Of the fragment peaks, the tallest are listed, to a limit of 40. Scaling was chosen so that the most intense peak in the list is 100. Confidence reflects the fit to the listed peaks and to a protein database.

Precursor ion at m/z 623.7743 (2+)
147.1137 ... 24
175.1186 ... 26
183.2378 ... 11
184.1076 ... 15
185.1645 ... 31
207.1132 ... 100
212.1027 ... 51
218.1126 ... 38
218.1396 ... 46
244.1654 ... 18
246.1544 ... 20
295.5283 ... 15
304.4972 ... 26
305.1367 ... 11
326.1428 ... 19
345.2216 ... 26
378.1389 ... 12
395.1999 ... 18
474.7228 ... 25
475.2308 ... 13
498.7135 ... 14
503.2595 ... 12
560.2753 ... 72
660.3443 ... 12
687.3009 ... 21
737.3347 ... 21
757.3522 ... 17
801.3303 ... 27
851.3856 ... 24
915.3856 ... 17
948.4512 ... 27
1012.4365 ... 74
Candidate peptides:
1) AYPNNYETM[Oxidation]K (prob. 0.99)
Mods: oxidation on M9; Elemental formula: C54H79N13O19S; Matched intensity: 37%; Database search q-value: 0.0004; Protein match: RNA polymerase-associated protein CTR9 homolog (CTR9, Q6PD62); Taxon: Homo sapiens; Order taken from the database: A1-Y2, Y6-E7, T8-M9
Interpreted peaks:
147.1137 ... 24 = y1
175.1186 ... 26 = ?
183.2378 ... 11 = ?
184.1076 ... 15 = ?
185.1645 ... 31 = ?
207.1132 ... 100 = a2
212.1027 ... 51 = ?
218.1126 ... 38 = ?
218.1396 ... 46 = ?
244.1654 ... 18 = ?
246.1544 ... 20 = ?
295.5283 ... 15 = ?
304.4972 ... 26 = ?
305.1367 ... 11 = ?
326.1428 ... 19 = int(PNN)
345.2216 ... 26 = ?
378.1389 ... 12 = ?
395.1999 ... 18 = y3
474.7228 ... 25 = ?
475.2308 ... 13 = ?
498.7135 ... 14 = ?
503.2595 ... 12 = ?
560.2753 ... 72 = ?
660.3443 ... 12 = ?
687.3009 ... 21 = y5
737.3347 ... 21 = ?
757.3522 ... 17 = ?
801.3303 ... 27 = y6
851.3856 ... 24 = y7-CH4SO
915.3856 ... 17 = y7
948.4512 ... 27 = ?
1012.4365 ... 74 = y8

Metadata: In terms of species, the sample is from Homo sapiens. Experimental condition: material: cells; extract: streptavidin pull-down of biotinylated proteins. Digestion protease: trypsin. Instrument: Q Exactive HF. Fragment peaks have been charge-reduced to 1+ wherever their charge could be determined.